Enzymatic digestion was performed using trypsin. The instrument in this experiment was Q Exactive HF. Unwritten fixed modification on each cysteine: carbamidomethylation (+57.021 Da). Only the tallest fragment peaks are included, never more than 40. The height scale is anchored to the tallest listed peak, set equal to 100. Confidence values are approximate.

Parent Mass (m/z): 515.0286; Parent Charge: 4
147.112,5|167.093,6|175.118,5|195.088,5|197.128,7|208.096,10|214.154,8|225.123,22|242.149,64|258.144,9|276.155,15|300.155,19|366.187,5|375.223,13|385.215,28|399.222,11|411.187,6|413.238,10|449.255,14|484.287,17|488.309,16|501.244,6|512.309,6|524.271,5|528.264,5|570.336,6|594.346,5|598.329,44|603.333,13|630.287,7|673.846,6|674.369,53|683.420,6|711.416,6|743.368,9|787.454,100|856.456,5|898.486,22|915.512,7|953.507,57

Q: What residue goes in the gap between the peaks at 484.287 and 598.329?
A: Measured gap 114.042 versus residue mass 114.043: a match to asparagine (N).

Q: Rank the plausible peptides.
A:
1. RLDVNIAQGHPIIEYYR, probability 0.99

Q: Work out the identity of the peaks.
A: y1 175.118, y3 501.244, y4 630.287, y5 743.368, y6 856.456, y7 953.507, y11^2 673.846, b3 385.215, b4 484.287, b5 598.329, b6 711.416, a5 570.336, a6 683.420
Likely co-fragmented peptide: LQIADLVEK, 2+, precursor 514.80. Ions: y1 147.112, b2 242.149, y2 276.155, y3 375.223, y4 488.309, y5 603.333, y6 674.369, y7 787.454, y8 915.512